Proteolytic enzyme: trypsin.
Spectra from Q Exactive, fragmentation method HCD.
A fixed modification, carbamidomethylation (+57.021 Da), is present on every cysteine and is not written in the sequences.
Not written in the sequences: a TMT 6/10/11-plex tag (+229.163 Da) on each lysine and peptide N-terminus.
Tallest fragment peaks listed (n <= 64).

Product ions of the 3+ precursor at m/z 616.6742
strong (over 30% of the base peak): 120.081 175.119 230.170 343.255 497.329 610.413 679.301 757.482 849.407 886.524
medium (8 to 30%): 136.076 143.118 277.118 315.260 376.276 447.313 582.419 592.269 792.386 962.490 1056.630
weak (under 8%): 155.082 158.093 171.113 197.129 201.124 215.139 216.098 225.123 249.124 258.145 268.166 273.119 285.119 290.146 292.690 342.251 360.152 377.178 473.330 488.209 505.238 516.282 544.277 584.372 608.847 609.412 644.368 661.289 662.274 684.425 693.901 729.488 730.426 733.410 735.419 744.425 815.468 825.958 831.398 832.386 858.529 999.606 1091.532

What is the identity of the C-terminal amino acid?
Arginine, symbol R.

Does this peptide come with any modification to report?
Nope.

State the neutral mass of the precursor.
Multiplying (m/z − 1.00728) by 3 gives a neutral mass of 1847.001 Da.

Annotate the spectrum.
y1 +R	175.119
y2 +D	290.146
y3 +S	377.178
y4 +Q	505.238
y5 +S	592.269
y6 +S	679.301
y7 +I	792.386
y8 +G	849.407
y9 +L	962.490
y10 +E	1091.532
b1 +I	343.255
b3 +PG	497.329
b4 +I	610.413
b5 +F	757.482
b6 +E	886.524
b7 +L	999.606
b8 +G	1056.630
y1-NH3	158.093
y2-NH3	273.119
y3-NH3	360.152
y4-NH3	488.209
y6-H2O	661.289
y6-NH3	662.274
y8-H2O	831.398
y8-NH3	832.386
a1	315.260
a4	582.419
a5	729.488
a6	858.529
internal GI-CO	143.118
internal PG	155.082
internal GI	171.113
internal IS	201.124
internal SQ	216.098
internal FE-CO	249.124
internal GIS	258.145
internal PGI	268.166
internal FE	277.118
internal PGIFE	544.277
immonium F	120.081
whole tag	230.170

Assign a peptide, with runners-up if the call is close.
1) IPGIFELGISSQSDR (prob. 0.99)

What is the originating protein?
Complement component C8 beta chain (C8B, P07358), residues 260 to 274.